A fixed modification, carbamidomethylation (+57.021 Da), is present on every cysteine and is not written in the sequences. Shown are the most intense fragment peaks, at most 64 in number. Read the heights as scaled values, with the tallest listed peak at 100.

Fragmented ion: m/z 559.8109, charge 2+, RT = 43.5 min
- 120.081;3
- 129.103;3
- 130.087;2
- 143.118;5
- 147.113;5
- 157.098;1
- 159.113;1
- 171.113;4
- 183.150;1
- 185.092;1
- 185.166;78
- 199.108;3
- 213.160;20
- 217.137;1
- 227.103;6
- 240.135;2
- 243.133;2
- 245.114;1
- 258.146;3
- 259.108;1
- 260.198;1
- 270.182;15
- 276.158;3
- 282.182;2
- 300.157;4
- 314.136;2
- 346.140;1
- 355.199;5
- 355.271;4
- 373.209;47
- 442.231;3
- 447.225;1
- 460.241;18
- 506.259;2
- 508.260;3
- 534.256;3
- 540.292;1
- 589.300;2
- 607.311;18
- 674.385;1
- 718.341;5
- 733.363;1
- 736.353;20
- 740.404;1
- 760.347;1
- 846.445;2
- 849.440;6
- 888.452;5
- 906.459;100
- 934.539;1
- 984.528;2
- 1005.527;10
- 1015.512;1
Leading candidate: LVGLEFSPEK (prob. 99%)
PTMs: none
Formula: C52H83N11O16
Calculated monoisotopic mass: 1117.6019 Da
Precursor error: +4.8 ppm
Bonds covered: 9 of 9
Protein: Transmembrane and coiled-coil domain-containing protein 3 (TMCO3, Q6UWJ1)
Protein positions: 334-343
Neutral mass: 1117.607 Da
Residues the ladder does not order: none
Ions assigned: 147.113 (y1), 276.158 (y2), 373.209 (y3), 460.241 (y4), 607.311 (y5), 736.353 (y6), 849.440 (y7), 906.459 (y8), 1005.527 (y9), 213.160 (b2), 270.182 (b3), 129.103 (y1-18), 130.087 (y1-17), 258.146 (y2-18), 355.199 (y3-18), 442.231 (y4-18), 589.300 (y5-18), 718.341 (y6-18), 888.452 (y8-18), 185.166 (a2), 143.118 (internal GL-28), 157.098 (internal VG), 171.113 (internal GL), 185.092 (internal SP), 199.108 (internal PE-28), 227.103 (internal PE), 243.133 (internal LE), 300.157 (internal GLE), 314.136 (internal SPE), 447.225 (internal GLEF), 120.081 (immonium F)

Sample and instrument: Material from Homo sapiens was analysed. Method used for fragmentation: HCD.